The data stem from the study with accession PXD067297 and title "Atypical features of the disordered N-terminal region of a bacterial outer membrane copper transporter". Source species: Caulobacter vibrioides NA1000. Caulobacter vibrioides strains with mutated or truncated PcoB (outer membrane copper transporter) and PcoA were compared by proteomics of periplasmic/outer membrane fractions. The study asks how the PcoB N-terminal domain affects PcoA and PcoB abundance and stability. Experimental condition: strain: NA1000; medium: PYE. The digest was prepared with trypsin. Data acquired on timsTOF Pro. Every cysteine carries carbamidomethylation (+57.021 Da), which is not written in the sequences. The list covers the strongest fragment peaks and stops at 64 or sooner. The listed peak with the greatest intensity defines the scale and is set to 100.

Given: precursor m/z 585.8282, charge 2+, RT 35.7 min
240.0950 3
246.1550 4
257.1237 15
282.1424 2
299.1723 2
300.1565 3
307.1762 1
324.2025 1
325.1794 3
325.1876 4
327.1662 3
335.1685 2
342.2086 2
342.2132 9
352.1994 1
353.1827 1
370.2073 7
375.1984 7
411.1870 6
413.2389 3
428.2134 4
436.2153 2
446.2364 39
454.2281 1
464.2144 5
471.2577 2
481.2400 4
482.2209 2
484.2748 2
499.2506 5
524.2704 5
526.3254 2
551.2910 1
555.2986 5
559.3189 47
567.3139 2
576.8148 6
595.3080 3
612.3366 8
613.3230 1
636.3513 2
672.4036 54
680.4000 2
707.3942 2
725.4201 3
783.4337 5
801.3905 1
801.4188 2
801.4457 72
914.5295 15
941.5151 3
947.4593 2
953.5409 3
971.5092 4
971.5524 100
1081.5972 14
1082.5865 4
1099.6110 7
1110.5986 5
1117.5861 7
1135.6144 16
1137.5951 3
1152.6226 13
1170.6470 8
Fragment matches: 246.1550: y2 +AR, 375.1984: y3 +E, 446.2364: y4 +A, 559.3189: y5 +I, 672.4036: y6 +L, 801.4457: y7 +E, 914.5295: y8 +L, 971.5524: y9 +G, 1099.6110: y10 +Q, 257.1237: b3 +AQG, 370.2073: b4 +L, 499.2506: b5 +E, 612.3366: b6 +L, 725.4201: b7 +I, 783.4337: y7-H2O, 953.5409: y9-H2O, 1081.5972: y10-H2O, 1082.5865: y10-NH3, 240.0950: b3-NH3, 352.1994: b4-H2O, 353.1827: b4-NH3, 481.2400: b5-H2O, 482.2209: b5-NH3, 595.3080: b6-NH3, 342.2132: a4, 471.2577: a5, 1170.6470: precursor, 282.1424: int. GLE-H2O, 299.1723: int. QGL, 300.1565: int. GLE, 413.2389: int. GLEL, 428.2134: int. QGLE
Ranked matches:
1. AQGLELIAEAR (confidence 0.99)
Modifications: none
Elemental formula: C50H87N15O17
Theoretical neutral mass: 1169.6404 Da
Mass error: +1.2 ppm
Cleavages seen: 9 of 10
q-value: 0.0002
From protein: Vitamin B12 receptor (CCNA_01826, A0A0H3C7I0)
Residues: 517-527
Organism: Caulobacter vibrioides
Observed mass: 1169.642 Da